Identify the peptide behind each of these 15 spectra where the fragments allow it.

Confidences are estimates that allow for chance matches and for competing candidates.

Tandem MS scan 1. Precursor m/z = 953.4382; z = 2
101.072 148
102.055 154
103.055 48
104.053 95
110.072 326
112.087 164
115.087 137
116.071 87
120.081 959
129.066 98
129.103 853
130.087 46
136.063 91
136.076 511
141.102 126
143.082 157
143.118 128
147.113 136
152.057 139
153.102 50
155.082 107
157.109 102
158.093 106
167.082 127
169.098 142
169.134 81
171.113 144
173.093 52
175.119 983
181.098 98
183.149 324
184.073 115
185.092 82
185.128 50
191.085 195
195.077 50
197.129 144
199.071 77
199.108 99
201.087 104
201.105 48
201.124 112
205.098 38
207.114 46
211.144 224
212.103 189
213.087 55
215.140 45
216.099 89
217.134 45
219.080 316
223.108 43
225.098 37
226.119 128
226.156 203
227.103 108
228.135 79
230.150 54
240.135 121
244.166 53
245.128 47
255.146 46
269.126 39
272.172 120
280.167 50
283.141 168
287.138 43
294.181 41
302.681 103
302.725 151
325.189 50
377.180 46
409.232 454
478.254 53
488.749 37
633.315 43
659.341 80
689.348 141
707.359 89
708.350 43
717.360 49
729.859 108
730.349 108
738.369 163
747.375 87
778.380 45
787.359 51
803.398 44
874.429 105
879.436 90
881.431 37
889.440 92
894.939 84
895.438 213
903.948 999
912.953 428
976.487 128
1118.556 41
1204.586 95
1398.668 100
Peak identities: no assignments
Call: not identified

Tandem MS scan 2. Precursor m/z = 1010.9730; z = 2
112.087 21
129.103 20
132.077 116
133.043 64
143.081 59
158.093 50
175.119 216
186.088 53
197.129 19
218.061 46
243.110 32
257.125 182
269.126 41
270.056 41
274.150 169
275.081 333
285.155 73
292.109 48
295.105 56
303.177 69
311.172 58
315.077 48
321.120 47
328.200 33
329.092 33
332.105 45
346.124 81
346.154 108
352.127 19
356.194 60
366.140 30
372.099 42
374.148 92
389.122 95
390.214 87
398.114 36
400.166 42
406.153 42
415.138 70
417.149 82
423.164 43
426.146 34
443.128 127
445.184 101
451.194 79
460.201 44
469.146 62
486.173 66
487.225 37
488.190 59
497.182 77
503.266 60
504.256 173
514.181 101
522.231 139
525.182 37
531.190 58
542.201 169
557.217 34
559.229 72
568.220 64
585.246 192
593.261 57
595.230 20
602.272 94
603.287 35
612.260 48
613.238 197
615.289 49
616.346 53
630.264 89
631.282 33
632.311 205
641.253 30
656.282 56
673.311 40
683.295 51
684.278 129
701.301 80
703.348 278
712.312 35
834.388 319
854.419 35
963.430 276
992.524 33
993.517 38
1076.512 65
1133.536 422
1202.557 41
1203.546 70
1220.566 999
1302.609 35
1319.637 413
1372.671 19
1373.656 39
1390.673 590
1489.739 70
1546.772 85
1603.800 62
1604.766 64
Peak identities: no assignments
Call: unassigned

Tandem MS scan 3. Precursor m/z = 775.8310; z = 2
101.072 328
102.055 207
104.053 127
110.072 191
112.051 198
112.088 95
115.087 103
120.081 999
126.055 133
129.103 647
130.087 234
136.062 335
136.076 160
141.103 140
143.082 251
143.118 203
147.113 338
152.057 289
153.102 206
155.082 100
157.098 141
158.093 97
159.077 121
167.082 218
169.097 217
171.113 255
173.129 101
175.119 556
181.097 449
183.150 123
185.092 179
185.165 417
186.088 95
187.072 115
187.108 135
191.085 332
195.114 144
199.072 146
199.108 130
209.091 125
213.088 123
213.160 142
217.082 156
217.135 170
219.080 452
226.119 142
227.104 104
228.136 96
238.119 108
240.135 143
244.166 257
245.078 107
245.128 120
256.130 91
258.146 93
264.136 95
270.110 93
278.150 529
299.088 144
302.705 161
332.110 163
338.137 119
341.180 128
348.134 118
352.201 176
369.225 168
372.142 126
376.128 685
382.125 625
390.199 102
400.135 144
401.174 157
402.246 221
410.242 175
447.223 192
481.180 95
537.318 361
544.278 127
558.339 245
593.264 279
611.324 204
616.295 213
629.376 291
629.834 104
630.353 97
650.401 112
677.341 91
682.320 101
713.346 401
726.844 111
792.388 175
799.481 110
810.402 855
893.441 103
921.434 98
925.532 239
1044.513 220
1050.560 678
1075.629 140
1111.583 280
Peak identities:
m/z 120.081: imm. F
m/z 810.402: y7
m/z 376.128: int(PPT(+79.97))
m/z 129.103: y1-H2O
m/z 219.080: b2
m/z 713.346: y6
m/z 147.113: y1
m/z 191.085: a2
m/z 593.264: y10(2+)
m/z 130.087: y1-NH3
m/z 616.295: y5
m/z 102.055: imm. E
m/z 447.223: y8-H3PO4(2+)
m/z 792.388: y7-H2O
m/z 104.053: imm. M
m/z 544.278: y10-H3PO4(2+)
m/z 348.134: b3-H2O
m/z 726.844: precursor-H3PO4(2+)
m/z 893.441: y8-H3PO4
m/z 390.199: y3
m/z 258.146: y2-H2O
Call: SMFPPT(+79.97)PPPENEK
Confidence: 95%
Molecular formula: C66H100N15O24PS; Calculated mass: 1549.6524 Da; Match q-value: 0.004; Protein match: NADPH oxidase regulator NoxR (nor-1, Q7SBV8); Location: 262-274; Residues the ladder does not order: S1-M2, P4-T6, P9-E10, N11-E12

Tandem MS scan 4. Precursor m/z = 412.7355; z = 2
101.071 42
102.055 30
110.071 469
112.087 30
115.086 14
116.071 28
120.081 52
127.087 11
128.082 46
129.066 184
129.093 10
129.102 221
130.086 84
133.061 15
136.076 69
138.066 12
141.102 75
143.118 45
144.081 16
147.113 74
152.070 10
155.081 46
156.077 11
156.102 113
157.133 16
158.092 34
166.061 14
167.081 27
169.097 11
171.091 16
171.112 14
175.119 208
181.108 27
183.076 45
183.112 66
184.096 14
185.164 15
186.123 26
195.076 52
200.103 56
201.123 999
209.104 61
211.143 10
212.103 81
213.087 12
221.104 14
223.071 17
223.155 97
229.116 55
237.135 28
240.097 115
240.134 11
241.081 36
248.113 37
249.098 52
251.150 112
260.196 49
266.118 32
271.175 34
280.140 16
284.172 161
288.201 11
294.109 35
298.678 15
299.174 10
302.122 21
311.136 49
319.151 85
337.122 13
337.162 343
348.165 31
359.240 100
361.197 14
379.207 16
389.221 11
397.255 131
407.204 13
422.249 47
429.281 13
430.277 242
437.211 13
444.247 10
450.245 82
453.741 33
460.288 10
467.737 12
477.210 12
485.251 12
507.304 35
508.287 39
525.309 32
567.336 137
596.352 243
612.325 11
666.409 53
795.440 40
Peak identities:
m/z 201.123: a2
m/z 110.071: imm. H
m/z 337.162: int(AQH)
m/z 596.352: y5
m/z 129.102: y1-H2O
m/z 397.255: y3
m/z 130.086: y1-NH3
m/z 450.245: int(IAQH)
m/z 147.113: y1
m/z 229.116: b2
m/z 260.196: y2
m/z 101.071: imm. Q
m/z 508.287: y4-NH3
m/z 507.304: y4-H2O
m/z 525.309: y4
m/z 379.207: int(QHI)
m/z 298.678: y5(2+)
Call: DIAQHIK
Confidence: 75%

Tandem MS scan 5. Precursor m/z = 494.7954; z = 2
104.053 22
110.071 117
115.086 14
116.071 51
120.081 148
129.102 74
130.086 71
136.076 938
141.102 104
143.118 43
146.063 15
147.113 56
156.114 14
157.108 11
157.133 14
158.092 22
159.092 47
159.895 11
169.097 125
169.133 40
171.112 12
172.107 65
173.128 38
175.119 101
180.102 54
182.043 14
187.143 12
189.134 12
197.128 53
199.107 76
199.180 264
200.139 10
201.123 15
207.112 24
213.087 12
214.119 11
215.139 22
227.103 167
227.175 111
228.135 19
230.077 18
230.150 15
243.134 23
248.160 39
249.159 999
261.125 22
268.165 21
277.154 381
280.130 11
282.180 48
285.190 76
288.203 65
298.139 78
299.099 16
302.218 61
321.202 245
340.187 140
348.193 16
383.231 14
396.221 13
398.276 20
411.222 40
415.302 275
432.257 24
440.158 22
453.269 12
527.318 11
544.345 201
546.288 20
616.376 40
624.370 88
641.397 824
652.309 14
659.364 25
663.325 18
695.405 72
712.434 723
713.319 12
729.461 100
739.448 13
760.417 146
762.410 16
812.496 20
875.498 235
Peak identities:
m/z 277.154: y2-NH3
m/z 120.081: imm. F
m/z 169.097: b2-NH3
m/z 624.370: b6
m/z 285.190: b3
m/z 129.102: y1-H2O
m/z 695.405: b7
m/z 130.086: y1-NH3
m/z 147.113: y1
m/z 268.165: b3-NH3
m/z 398.276: b4
m/z 348.193: y3-NH3
Call: KGVIPEAFK
Confidence: 55%

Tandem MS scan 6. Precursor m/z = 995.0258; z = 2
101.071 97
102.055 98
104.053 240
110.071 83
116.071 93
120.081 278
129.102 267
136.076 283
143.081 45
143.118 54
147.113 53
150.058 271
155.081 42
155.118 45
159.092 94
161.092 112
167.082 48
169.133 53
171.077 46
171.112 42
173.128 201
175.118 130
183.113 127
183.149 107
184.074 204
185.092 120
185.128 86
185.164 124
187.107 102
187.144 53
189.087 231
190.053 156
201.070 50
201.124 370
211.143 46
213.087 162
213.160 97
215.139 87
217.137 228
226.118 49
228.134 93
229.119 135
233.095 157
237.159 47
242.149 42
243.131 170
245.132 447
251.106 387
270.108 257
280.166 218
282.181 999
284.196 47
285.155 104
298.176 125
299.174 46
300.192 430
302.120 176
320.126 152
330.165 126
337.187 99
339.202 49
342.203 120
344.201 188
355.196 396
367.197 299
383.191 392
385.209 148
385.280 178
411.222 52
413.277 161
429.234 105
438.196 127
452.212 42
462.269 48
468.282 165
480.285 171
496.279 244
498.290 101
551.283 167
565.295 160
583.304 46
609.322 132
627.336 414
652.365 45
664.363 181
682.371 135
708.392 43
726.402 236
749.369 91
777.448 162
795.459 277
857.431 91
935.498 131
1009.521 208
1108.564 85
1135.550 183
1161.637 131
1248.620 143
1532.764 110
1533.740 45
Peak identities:
m/z 245.132: b2
m/z 104.053: imm. M
m/z 217.137: a2
m/z 344.201: b3
m/z 1135.550: y10
m/z 1248.620: y11
m/z 175.118: y1
m/z 1532.764: y15
m/z 102.055: imm. E
m/z 159.092: imm. W
Call: MLVIGGGIIGLEMASVWSR
Confidence: 35%

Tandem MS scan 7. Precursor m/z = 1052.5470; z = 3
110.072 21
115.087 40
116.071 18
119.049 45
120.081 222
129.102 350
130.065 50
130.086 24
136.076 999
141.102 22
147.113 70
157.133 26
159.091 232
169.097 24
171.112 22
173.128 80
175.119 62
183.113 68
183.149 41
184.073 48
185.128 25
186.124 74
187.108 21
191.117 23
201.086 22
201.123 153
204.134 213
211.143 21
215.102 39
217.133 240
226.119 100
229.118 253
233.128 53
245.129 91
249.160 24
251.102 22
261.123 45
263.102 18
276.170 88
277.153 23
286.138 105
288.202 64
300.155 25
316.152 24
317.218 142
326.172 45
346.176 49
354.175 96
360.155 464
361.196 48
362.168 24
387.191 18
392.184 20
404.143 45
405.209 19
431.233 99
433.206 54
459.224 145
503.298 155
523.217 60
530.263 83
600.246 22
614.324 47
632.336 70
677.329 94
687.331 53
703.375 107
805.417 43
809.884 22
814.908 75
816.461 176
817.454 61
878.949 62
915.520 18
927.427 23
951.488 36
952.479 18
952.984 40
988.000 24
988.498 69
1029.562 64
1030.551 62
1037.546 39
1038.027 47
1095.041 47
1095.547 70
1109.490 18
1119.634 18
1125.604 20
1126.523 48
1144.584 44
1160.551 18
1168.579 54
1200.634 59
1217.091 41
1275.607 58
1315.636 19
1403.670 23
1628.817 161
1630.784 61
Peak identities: no assignments
Call: unknown

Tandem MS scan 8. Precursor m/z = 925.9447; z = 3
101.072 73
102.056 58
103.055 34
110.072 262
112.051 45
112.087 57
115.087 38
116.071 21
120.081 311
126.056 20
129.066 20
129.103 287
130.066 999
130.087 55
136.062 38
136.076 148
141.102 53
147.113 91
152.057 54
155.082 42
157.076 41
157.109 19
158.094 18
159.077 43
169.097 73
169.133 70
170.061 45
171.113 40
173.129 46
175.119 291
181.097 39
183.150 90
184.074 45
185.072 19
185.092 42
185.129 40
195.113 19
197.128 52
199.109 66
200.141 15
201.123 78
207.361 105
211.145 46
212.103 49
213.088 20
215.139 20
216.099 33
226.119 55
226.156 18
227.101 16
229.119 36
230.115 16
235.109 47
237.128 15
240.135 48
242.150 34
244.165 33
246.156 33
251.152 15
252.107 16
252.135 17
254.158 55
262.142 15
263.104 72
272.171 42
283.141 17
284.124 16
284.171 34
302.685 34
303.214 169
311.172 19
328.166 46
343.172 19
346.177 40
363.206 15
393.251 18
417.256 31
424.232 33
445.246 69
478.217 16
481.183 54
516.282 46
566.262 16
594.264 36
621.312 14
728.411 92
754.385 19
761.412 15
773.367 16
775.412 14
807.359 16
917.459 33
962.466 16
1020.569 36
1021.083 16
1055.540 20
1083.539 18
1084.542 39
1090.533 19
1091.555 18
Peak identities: no assignments
Call: unidentified

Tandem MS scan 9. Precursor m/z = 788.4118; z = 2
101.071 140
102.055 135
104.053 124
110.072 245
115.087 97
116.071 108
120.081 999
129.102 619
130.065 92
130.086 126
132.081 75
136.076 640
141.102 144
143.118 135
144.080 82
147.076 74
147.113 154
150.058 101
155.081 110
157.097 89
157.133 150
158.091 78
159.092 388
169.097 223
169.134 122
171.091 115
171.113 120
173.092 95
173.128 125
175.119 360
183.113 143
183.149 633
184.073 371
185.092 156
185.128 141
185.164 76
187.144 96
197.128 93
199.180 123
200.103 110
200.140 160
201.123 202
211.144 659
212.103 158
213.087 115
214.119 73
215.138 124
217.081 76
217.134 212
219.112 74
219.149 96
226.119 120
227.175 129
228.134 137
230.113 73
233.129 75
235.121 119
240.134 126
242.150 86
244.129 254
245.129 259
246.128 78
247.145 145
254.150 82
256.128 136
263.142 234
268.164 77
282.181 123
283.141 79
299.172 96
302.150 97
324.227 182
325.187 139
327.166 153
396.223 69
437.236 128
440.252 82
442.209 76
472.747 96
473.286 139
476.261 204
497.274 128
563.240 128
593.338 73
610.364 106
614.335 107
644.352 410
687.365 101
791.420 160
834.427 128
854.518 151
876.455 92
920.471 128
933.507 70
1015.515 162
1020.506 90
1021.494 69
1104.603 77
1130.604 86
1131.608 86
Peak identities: no assignments
Call: no confident match

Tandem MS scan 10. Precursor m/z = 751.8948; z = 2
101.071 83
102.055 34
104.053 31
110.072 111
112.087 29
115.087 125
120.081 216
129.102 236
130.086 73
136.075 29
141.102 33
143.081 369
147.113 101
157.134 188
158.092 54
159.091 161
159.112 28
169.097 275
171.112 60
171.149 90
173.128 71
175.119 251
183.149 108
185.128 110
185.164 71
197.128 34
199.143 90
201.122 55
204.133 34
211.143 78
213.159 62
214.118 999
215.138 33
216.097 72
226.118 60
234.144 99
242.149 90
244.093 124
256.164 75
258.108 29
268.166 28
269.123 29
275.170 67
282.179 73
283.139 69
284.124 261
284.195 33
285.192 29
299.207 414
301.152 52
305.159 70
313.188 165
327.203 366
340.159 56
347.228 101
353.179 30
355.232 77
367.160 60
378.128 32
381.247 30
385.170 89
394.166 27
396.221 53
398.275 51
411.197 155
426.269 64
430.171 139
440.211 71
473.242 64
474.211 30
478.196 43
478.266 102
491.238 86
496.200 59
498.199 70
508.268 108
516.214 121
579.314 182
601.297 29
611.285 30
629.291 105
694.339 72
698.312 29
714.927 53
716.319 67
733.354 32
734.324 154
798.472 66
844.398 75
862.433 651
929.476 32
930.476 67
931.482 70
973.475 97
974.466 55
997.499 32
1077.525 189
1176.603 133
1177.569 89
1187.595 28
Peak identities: no assignments
Call: unidentified

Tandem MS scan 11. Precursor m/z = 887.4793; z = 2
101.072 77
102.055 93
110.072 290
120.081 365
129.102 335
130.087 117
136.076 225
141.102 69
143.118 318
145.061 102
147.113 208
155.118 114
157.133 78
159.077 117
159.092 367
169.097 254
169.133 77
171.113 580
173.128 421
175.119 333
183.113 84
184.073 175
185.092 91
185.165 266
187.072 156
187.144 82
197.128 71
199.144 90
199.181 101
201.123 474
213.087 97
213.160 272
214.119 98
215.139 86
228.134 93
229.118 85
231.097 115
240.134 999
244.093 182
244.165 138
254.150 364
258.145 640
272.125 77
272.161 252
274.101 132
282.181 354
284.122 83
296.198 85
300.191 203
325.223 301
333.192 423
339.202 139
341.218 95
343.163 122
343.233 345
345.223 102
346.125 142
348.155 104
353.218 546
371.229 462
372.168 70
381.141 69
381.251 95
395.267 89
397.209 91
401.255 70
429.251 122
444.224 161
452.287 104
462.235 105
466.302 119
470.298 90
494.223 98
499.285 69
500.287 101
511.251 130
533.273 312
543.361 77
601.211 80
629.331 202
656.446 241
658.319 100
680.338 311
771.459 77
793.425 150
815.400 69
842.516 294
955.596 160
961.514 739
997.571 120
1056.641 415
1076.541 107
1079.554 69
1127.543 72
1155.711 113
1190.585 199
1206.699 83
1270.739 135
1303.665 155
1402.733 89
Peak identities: no assignments
Call: unknown

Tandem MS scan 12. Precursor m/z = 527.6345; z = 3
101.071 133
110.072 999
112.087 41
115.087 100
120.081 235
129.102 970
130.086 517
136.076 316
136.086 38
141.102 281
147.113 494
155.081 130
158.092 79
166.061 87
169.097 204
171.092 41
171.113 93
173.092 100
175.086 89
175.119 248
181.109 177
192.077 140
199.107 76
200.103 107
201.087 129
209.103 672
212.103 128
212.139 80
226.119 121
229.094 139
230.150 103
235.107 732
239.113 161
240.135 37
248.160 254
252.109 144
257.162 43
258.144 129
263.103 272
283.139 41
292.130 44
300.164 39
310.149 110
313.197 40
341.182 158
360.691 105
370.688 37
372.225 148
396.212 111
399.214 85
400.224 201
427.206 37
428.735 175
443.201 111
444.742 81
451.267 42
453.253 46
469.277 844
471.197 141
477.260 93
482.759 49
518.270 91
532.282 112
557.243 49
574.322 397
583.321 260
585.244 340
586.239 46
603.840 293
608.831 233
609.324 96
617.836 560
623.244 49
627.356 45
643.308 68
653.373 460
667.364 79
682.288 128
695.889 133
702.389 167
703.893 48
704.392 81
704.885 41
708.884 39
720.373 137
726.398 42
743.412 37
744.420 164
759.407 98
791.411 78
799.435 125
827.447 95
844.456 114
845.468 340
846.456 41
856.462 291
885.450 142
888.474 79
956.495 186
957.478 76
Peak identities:
m/z 129.102: a2
m/z 617.836: b11(2+)
m/z 130.086: y1-NH3
m/z 147.113: y1
m/z 574.322: b10(2+)
m/z 248.160: y2
m/z 608.831: b11-H2O(2+)
m/z 101.071: imm. Q
m/z 230.150: y2-H2O
m/z 609.324: b11-NH3(2+)
m/z 704.392: y12-NH3(2+)
m/z 444.742: b8-NH3(2+)
m/z 667.364: b12(2+)
m/z 888.474: b8-NH3
m/z 703.893: y12-H2O(2+)
m/z 453.253: b8(2+)
m/z 112.087: imm. R-NH3
m/z 313.197: b3
m/z 708.884: b13-H2O(2+)
Call: GVRPRPNQLESVTK
Confidence: 85%
Molecular formula: C67H117N23O21; Calculated mass: 1579.8794 Da; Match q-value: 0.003; Protein match: Actin-interacting protein (bud6, Q7RVZ1); Location: 814-827; Residues the ladder does not order: G1-R3, P4-Q8, L9-E10

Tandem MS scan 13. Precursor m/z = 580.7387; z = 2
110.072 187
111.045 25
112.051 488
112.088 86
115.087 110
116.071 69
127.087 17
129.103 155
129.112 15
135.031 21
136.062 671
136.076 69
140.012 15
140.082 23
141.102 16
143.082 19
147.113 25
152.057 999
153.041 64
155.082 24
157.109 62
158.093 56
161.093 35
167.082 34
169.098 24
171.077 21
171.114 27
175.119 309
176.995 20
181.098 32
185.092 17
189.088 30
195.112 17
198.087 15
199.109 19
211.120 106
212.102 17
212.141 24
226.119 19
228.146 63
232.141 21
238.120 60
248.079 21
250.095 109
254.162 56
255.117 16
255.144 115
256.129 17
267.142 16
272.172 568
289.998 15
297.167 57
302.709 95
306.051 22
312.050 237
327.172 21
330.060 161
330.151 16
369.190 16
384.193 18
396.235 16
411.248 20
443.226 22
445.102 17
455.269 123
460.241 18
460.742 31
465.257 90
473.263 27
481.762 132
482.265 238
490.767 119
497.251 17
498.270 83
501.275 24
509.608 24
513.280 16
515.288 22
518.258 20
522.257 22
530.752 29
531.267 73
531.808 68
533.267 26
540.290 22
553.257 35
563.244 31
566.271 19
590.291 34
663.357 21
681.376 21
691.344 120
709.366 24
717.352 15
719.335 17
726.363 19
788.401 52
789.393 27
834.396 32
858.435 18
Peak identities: no assignments
Call: none found

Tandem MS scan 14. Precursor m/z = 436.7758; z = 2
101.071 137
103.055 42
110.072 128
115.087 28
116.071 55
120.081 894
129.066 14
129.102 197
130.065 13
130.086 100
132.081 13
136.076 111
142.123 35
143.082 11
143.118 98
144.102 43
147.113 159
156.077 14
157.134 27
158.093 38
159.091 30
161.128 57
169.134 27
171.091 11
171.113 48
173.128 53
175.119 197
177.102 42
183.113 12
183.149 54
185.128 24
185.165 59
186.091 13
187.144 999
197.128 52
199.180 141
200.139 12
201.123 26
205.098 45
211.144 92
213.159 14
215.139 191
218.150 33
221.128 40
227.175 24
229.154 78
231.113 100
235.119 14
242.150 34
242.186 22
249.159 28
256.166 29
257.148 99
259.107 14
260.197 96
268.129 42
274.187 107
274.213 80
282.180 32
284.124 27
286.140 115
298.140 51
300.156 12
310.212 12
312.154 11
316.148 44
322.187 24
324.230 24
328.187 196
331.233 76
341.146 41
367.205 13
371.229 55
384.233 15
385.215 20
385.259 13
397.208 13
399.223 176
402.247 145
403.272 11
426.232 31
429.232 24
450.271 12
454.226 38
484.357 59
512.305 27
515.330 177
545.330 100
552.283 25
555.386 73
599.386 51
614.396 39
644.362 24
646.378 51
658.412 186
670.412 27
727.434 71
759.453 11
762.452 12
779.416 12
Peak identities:
m/z 129.102: y1-H2O
m/z 147.113: y1
m/z 199.180: a2
m/z 130.086: y1-NH3
m/z 331.233: y3
m/z 371.229: y7-H2O(2+)
m/z 646.378: y6
m/z 218.150: y2
m/z 201.123: y2-NH3
m/z 227.175: b2
m/z 429.232: b4
m/z 200.139: y2-H2O
m/z 759.453: y7
Call: LIDSLLAK
Confidence: 85%
Molecular formula: C40H73N9O12; Calculated mass: 871.5379 Da; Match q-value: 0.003; Protein match: Pentatricopeptide repeat protein (NCU08279, Q7S8I8); Location: 282-289; Residues the ladder does not order: D3-S4

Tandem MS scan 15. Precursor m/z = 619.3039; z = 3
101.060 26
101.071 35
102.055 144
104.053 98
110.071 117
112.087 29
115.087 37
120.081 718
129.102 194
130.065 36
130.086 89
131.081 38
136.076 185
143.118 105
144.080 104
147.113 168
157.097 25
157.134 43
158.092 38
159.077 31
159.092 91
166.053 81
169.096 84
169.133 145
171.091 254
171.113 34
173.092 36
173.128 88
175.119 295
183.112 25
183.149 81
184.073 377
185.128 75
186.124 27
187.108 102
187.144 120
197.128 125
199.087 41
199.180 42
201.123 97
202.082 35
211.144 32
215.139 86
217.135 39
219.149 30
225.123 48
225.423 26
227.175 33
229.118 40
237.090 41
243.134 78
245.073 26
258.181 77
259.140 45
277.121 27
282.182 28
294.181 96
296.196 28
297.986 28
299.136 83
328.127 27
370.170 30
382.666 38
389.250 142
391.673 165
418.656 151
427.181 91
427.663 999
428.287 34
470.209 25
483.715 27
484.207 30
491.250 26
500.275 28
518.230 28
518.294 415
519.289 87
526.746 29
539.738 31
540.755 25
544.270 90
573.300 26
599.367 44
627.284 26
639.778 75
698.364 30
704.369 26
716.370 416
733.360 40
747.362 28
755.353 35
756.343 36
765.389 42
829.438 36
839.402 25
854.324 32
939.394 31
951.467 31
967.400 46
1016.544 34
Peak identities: no assignments
Call: no peptide assigned

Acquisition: Sample from Neurospora crassa. The digest was prepared with trypsin. Instrument | Q Exactive.